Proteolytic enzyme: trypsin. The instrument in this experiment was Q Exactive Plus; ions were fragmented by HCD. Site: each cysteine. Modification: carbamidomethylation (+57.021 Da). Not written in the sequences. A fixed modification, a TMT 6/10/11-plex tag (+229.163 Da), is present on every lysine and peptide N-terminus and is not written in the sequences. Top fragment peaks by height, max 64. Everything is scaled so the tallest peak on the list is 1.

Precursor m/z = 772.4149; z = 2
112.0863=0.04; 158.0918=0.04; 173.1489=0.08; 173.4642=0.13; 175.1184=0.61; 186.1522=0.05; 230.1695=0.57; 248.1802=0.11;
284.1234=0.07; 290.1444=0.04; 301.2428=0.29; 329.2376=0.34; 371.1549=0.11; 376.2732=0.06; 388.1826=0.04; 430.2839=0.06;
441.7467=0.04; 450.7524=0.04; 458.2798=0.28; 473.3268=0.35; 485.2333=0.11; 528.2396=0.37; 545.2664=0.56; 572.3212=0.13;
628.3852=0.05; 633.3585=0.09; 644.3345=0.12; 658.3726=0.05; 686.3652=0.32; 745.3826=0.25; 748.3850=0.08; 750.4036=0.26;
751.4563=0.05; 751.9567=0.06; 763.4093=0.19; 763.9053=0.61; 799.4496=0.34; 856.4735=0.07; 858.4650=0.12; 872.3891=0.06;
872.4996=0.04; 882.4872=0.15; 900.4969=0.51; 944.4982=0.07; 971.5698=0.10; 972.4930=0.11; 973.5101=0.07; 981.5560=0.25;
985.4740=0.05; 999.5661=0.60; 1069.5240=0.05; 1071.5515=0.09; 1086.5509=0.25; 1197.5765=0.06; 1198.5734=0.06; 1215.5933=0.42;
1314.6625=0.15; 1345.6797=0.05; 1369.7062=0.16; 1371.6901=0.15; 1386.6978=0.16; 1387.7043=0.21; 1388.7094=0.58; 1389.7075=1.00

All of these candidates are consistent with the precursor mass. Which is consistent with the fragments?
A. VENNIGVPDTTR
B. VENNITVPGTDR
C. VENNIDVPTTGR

The answer is B, VENNITVPGTDR.

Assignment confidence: 99%
Peak identities:
ion	m/z
y1	175.1184
y2	290.1444
y5	545.2664
y6	644.3345
y7	745.3826
y8	858.4650
y10	1086.5509
y11	1215.5933
b1	329.2376
b2	458.2798
b3	572.3212
b4	686.3652
b5	799.4496
b6	900.4969
b7	999.5661
b11	1369.7062
y1-NH3	158.0918
y5-NH3	528.2396
y10-NH3	1069.5240
y11-H2O	1197.5765
y11-NH3	1198.5734
b6-H2O	882.4872
b7-H2O	981.5560
a1	301.2428
a2	430.2839
a4	658.3726
a6	872.4996
a7	971.5698
precursor-H2O++	763.4093
precursor-NH3++	763.9053
PGTD internal	371.1549
R-NH3 immonium	112.0863
tag ion	230.1695